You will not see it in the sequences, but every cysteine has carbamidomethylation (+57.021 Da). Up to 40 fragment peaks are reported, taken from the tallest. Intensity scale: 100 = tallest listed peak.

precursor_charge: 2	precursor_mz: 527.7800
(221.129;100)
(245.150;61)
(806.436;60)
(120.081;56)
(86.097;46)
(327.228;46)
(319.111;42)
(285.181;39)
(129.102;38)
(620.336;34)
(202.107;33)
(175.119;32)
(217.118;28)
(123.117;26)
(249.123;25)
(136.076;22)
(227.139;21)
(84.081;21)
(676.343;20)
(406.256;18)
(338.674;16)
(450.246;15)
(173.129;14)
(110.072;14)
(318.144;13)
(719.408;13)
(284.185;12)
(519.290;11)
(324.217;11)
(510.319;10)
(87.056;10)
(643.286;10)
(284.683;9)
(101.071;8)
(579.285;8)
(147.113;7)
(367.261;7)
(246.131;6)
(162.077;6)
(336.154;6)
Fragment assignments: 175.119 (y1 +R) | 519.290 (y5) | 620.336 (y6 +T) | 719.408 (y7 +V) | 806.436 (y8 +S) | 249.123 (b2 +TF) | 336.154 (b3 +S) | 318.144 (b3-H2O) | 221.129 (a2) | 86.097 (imm L/I) | 120.081 (imm F)
Peptide call: TFSVTSSGIR (very high)
Modifications: none
Chemical formula: C45H75N13O16
Calculated mass: 1053.5455 Da
Precursor mass error: -0.0 ppm
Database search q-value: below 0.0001
Protein match: peptidylprolyl isomerase (Esi_0058_0100, D7G4V1)
Neutral mass: 1053.545 Da

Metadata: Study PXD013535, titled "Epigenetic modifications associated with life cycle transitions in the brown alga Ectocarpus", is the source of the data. organism=Ectocarpus siliculosus. Conditions of this sample: strain: Ec32; material: histones from isolated nuclei; extract: acid-extracted histones, SDS-PAGE gel band, protease digest. Digestion enzyme: trypsin. Fragmentation: HCD; instrument: Q Exactive HF-X.